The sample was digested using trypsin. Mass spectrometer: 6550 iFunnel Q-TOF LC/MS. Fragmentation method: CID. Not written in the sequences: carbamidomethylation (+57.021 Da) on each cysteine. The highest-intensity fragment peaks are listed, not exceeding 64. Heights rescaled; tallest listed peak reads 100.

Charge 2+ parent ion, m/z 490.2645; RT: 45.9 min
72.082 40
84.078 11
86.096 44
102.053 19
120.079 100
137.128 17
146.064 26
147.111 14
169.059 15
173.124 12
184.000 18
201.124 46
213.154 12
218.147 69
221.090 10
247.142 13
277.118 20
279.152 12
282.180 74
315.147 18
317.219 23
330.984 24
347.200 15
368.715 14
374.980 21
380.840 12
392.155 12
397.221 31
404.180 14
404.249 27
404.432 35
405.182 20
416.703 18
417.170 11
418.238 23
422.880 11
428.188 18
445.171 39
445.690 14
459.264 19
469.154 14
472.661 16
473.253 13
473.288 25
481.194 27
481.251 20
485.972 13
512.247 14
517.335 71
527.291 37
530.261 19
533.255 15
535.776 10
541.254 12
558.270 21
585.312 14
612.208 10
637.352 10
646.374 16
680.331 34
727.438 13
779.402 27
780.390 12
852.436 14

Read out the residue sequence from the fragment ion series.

The 2+ precursor at m/z 490.2645 corresponds to a neutral mass of 978.514 Da.

The y-ion series, read from the C-terminus, with a start of 19.018 (water plus a proton):
y1 147.111: +128.093 = K
y2 218.147: +71.036 = A
y3 317.219: +99.072 = V
y4 404.249: +87.030 = S
y5 517.335: +113.086 = L/I
y6 646.374: +129.039 = E
From the last y ion to the whole peptide (MH+): 333.15 = a gap, perhaps F + W

These singly charged ions give only part of the sequence: [333.15]ELSVAK. L stands for leucine or isoleucine, which have the same mass.

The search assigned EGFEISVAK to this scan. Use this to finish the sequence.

333.15 Da is EGF, whose residues add up to 333.132.
The peptide's calculated mass is 978.502 Da.

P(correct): 90%
Assigned peaks: imm V (72.082); imm L/I (86.096); imm F (120.079); y1 (147.111); b2-H2O (169.059); y2-NH3 (201.124); y2 (218.147); y3 (317.219); y7²⁺ (397.221); y4 (404.249); b4-H2O (445.171); precursor-H2O²⁺ (481.251); y5 (517.335); y6 (646.374)